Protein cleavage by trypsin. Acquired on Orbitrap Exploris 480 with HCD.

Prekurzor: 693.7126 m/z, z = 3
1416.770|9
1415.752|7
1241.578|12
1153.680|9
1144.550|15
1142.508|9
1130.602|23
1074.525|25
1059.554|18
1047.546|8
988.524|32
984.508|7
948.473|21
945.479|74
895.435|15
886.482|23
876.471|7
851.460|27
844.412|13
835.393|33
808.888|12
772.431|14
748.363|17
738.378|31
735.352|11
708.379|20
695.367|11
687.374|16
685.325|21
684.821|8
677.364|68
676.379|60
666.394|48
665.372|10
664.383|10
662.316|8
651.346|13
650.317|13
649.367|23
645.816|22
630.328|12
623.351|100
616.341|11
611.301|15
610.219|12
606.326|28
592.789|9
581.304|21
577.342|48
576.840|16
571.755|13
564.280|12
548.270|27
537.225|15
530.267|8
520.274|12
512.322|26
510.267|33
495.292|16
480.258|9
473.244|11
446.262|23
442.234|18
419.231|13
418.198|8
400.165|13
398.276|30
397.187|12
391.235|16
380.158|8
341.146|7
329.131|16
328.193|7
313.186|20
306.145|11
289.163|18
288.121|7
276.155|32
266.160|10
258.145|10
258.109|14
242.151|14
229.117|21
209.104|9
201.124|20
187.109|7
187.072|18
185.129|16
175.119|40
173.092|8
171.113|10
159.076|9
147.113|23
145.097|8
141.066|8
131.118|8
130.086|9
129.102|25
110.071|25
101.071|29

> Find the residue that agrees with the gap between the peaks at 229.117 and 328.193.
Between the peaks lies a gap of 99.076, matching valine (V), for which the residue mass is 99.068.

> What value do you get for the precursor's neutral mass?
Subtract 1.00728 from the m/z and multiply the result by 3: 2078.116 Da.

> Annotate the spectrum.
  175.119 y1
  480.258 y4
  611.301 y5
  748.363 y6
  835.393 y7
  418.198 y7^2
  948.473 y8
  1047.546 y9
  1415.752 y13
  708.379 y13^2
  772.431 y14^2
  876.471 y16^2
  229.117 b2
  328.193 b3
  664.383 b6
  666.394 b13^2
  651.346 y12-NH3^2
  201.124 a2
  110.071 imm. H

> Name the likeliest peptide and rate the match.
EVVAHKPGTLVISHMAYAR [confident, 99%]

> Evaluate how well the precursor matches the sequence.
The error is +3.1 ppm, given a calculated m/z of 693.7104.

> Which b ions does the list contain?
b2, b3, b6 and b13.

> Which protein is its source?
Protease II (ptrB, Q1MJK3, Rhizobium johnstonii), residues 329 to 347 (shared; other genes: 10).

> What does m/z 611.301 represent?
The peak at m/z 611.301 comes from y5, that is, the last 5 residues (MAYAR), charge 1+.